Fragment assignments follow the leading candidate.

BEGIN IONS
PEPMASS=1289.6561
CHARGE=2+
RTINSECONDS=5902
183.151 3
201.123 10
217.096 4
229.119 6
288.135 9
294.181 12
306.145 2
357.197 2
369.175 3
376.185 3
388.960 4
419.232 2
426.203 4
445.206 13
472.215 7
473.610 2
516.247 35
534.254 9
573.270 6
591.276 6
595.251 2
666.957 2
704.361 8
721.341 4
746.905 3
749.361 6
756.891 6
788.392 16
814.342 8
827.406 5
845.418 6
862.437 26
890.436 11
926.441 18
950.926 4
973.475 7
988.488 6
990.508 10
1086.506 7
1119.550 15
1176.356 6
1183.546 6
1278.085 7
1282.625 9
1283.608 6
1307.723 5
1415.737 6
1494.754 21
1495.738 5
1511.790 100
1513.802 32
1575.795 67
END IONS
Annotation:
m/z 201.12: a2+
m/z 229.12: b2+
m/z 288.14: internal FSA-H2O
m/z 294.18: y2+
m/z 306.15: internal FSA
m/z 376.19: b3+
m/z 445.21: b4-H2O+
m/z 516.25: b5-H2O+
m/z 534.25: b5+
m/z 704.36: b7+
m/z 788.39: y14++
m/z 890.44: b8+
m/z 1511.79: y14-CH4SO+
m/z 1575.80: y14+
Putative IDs:
1. DIFSAIGWIPPAQSM(+15.99)NAIQEVFK 90%
Formula: C119H180N28O34S
Mass error: +1.5 ppm
Matched intensity: 52%
Bond coverage: 7 of 22
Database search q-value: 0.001
Measured neutral mass: 2577.298 Da
Order not shown by the fragments: D1-I2, S4-A5, I6-G7, P10-V21, F22-K23

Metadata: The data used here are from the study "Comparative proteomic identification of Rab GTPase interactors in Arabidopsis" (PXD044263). organism=Arabidopsis thaliana. Recorded for this sample: strain: Col-0; material: roots; treatment: naphthyl acetic acid; dose: 5 µM; time: 3 days after treatment (17 days growth); medium: 0.3x Murashige and Skoog, 1% sucrose, liquid; extract: anti-GFP co-immunoprecipitation of crosslinked microsomes. Protease used: trypsin. Data acquired on Q Exactive.